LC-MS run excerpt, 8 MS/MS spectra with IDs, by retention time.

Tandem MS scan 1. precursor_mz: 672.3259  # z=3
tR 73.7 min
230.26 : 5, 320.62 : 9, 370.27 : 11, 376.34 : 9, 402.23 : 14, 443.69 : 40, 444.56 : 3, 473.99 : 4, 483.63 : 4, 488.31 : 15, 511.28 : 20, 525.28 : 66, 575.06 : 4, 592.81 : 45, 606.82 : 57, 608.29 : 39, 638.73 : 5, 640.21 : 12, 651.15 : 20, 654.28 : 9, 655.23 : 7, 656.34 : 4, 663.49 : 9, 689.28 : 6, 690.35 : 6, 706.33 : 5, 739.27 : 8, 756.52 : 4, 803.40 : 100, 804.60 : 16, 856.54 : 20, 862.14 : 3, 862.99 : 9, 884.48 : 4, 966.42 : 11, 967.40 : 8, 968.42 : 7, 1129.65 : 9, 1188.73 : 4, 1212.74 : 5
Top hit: (tmt)-SGHEVM(ox)YYPGNVNFR - 99%
Mods: a TMT 6/10/11-plex tag on the N-terminus and oxidation on M6 | Molecular formula: C87[13C]4H132N23[15N]O26S | Protein match: Cobalamin synthesis protein P47K (PAPYR_6463, A0ABQ8UME8)
Marked peaks: 706.33: y6, 803.40: y7, 402.23: y7(2+), 966.42: y8, 483.63: y8(2+), 1129.65: y9, 638.73: y10(2+), 511.28: b3, 640.21: b4, 320.62: b4(2+), 739.27: b5, 370.27: b5(2+), 443.69: b6(2+), 525.28: b7(2+), 1212.74: b8, 606.82: b8(2+), 689.28: y6-NH3, 804.60: y7 isotope, 967.40: y8 isotope

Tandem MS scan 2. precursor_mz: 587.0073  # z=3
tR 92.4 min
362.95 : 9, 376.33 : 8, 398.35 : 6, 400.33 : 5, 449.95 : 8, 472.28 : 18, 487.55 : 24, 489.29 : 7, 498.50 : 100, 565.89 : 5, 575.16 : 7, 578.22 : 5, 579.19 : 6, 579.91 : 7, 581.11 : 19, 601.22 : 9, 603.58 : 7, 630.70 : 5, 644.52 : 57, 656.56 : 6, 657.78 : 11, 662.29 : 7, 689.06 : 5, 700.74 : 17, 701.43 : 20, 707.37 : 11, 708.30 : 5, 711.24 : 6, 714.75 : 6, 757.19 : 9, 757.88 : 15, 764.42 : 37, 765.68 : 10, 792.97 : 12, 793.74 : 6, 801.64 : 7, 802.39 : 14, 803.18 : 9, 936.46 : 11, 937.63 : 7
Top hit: (tmt)-RPLQVGDYEILAR - 99%
Mods: a TMT 6/10/11-plex tag on the N-terminus | Molecular formula: C76[13C]4H132N21[15N]O22 | Protein match: E3 ubiquitin-protein ligase (PAPYR_5673, A0ABQ8UGX6)
Marked peaks: 472.28: y4, 601.22: y5, 764.42: y6, 936.46: y8, 362.95: b4(2+), 498.50: b7(2+), 579.91: b8(2+), 644.52: b9(2+), 700.74: b10(2+), 757.88: b11(2+), 792.97: b12(2+), 707.37: b4-NH3, 581.11: precursor-H2O(3+), 708.30: b4-NH3 isotope, 937.63: y8 isotope

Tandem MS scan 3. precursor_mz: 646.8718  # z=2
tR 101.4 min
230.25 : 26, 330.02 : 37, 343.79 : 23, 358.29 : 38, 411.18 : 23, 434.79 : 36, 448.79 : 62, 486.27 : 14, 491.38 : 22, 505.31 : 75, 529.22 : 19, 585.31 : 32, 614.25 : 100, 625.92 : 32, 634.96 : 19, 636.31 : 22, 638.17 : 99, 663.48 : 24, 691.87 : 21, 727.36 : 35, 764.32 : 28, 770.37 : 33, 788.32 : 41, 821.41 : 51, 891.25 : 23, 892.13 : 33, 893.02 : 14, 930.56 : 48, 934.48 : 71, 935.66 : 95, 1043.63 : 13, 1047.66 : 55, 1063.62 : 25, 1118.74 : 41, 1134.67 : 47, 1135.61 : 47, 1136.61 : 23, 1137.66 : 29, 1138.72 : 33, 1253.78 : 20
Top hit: (tmt)-QFMQGLIAR - 99%
Mods: a TMT 6/10/11-plex tag on the N-terminus | Molecular formula: C55[13C]4H98N15[15N]O14S
Marked peaks: 529.22: y5, 788.32: y7, 935.66: y8, 358.29: b1, 505.31: b2, 636.31: b3, 764.32: b4, 821.41: b5, 934.48: b6, 1047.66: b7, 1118.74: b8, 330.02: a1, 638.17: precursor-H2O(2+)

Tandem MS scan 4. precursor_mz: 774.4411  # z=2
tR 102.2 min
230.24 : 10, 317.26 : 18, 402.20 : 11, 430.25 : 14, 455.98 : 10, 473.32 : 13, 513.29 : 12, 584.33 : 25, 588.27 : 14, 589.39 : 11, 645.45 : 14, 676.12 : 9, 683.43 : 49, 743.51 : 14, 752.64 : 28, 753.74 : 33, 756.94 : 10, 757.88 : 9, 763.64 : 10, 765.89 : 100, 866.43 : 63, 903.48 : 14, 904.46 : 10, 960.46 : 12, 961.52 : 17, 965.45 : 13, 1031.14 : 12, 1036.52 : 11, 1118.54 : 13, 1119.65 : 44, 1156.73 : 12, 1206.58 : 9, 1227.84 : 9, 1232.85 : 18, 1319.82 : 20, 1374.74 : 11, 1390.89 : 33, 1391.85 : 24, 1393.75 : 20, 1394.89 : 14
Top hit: (tmt)-SIGTGPSVNLAFR - 90%
Mods: a TMT 6/10/11-plex tag on the N-terminus | Molecular formula: C66[13C]4H115N18[15N]O20 | Protein match: Uncharacterized protein (PAPYR_13262, A0ABQ8U5I0)
Marked peaks: 903.48: y8, 960.46: y9, 1118.54: y11, 317.26: b1, 430.25: b2, 588.27: b4, 645.45: b5, 402.20: a2, 765.89: precursor-H2O(2+)

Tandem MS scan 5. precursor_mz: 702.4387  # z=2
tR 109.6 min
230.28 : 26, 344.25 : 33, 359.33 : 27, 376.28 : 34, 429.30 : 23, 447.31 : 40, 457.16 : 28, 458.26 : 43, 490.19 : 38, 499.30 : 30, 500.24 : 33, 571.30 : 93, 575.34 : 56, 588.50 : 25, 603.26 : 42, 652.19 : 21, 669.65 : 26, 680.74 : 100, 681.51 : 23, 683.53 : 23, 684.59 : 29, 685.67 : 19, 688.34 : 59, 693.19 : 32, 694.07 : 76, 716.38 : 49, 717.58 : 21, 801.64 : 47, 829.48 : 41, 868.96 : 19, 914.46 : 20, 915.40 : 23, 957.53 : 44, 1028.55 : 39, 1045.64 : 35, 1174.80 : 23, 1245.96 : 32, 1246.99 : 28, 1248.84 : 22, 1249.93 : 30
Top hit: (tmt)-EMLLLQAK(tmt) - 99%
Mods: a TMT 6/10/11-plex tag on the N-terminus and a TMT 6/10/11-plex tag on K8 | Molecular formula: C58[13C]8H116N12[15N]2O16S | Protein match: Vacuolar protein sorting-associated protein 13a (PAPYR_9288, A0ABQ8UEC9)
Marked peaks: 376.28: y1, 447.31: y2, 688.34: y4, 801.64: y5, 914.46: y6, 458.26: y6(2+), 1045.64: y7, 359.33: b1, 490.19: b2, 603.26: b3, 716.38: b4, 829.48: b5, 957.53: b6, 1028.55: b7, 429.30: y2-H2O, 575.34: y3 or a3, 693.19: precursor-H2O(2+)

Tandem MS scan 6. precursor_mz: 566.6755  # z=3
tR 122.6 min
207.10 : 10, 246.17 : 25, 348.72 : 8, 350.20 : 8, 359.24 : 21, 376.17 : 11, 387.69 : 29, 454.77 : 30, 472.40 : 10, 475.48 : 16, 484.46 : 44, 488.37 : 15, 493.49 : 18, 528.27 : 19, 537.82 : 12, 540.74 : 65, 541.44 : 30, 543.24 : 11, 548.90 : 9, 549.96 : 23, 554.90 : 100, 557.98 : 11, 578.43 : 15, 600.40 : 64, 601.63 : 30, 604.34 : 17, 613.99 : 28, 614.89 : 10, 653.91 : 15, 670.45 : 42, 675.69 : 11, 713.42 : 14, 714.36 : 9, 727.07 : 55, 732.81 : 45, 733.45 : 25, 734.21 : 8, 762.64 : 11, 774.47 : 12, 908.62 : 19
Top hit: (tmt)-IGQPASTTLGALLAR - 99%
Mods: a TMT 6/10/11-plex tag on the N-terminus | Molecular formula: C72[13C]4H133N20[15N]O22 | Protein match: Linear gramicidin synthase subunit C (PAPYR_2616, A0ABQ8UQN4)
Marked peaks: 246.17: y2, 359.24: y3, 472.40: y4, 543.24: y5, 600.40: y6, 713.42: y7, 537.82: y11(2+), 549.96: b9(2+), 578.43: b10(2+), 613.99: b11(2+), 670.45: b12(2+), 727.07: b13(2+), 762.64: b14(2+), 484.46: b8-H2O(2+), 540.74: b9-H2O(2+), 493.49: b8(2+) or y10-NH3(2+), 528.27: b3 or y11-H2O(2+)

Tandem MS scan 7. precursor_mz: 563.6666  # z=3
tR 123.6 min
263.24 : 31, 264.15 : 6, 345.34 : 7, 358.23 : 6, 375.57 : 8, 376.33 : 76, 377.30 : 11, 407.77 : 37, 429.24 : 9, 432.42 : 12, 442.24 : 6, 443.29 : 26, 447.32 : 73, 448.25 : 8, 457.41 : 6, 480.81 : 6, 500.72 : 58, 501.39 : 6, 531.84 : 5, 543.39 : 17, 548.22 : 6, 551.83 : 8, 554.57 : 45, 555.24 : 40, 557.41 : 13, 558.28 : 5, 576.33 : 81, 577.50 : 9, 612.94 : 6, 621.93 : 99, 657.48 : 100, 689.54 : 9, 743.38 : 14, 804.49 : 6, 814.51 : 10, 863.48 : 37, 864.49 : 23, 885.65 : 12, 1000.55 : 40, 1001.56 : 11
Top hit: (tmt)-ELSALAADIEAK(tmt) - 99%
Mods: a TMT 6/10/11-plex tag on the N-terminus and a TMT 6/10/11-plex tag on K12 | Molecular formula: C69[13C]8H131N15[15N]2O24 | Protein match: Cep57 centrosome localisation domain-containing protein (PAPYR_2773, A0ABQ8UQZ1)
Marked peaks: 376.33: y1, 447.32: y2, 576.33: y3, 689.54: y4, 345.34: y4(2+), 804.49: y5, 743.38: b5, 814.51: b6, 407.77: b6(2+), 885.65: b7, 443.29: b7(2+), 1000.55: b8, 500.72: b8(2+), 621.93: b10(2+), 657.48: b11(2+), 358.23: y1-H2O, 612.94: b10-H2O(2+), 429.24: y6-H2O(2+) or y2-H2O, 377.30: y1 isotope, 448.25: y2 isotope, 577.50: y3 isotope, 1001.56: b8 isotope

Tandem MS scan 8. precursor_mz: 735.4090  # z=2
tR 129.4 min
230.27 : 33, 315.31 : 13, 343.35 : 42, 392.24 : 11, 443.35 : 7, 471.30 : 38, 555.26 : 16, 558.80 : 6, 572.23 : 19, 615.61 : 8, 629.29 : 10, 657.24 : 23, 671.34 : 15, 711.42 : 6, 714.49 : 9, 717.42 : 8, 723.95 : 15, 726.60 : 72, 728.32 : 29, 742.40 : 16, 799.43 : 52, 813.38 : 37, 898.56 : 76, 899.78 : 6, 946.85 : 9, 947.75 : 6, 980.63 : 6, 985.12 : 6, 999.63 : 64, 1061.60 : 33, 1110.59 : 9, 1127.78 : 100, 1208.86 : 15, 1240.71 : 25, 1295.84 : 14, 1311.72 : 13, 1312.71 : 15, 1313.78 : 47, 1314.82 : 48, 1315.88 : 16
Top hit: (tmt)-LQWAAVYFSR - 99%
Mods: a TMT 6/10/11-plex tag on the N-terminus | Molecular formula: C68[13C]4H105N16[15N]O16 | Protein match: Acyl-CoA synthetase (PAPYR_4350, A0ABQ8UNM6)
Marked peaks: 572.23: y4, 671.34: y5, 742.40: y6, 813.38: y7, 999.63: y8, 1127.78: y9, 343.35: b1, 471.30: b2, 657.24: b3, 728.32: b4, 799.43: b5, 898.56: b6, 1061.60: b7, 1208.86: b8, 1295.84: b9, 392.24: y3-NH3, 1110.59: y9-NH3, 711.42: b4-NH3, 315.31: a1, 443.35: a2, 629.29: a3, 555.26: y4-NH3 or y9-H2O(2+), 726.60: precursor-H2O(2+)

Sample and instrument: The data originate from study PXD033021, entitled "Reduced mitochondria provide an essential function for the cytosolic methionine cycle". organism=Paratrimastix pyriformis. Recorded for this sample: material: cells; tmt channels: differential centrifugation subcellular fractions (LOPIT). Peptides were produced with trypsin as the protease. Fragmentation: CID; instrument: Orbitrap Fusion. Expect fragment mass errors of up to 0.5 m/z.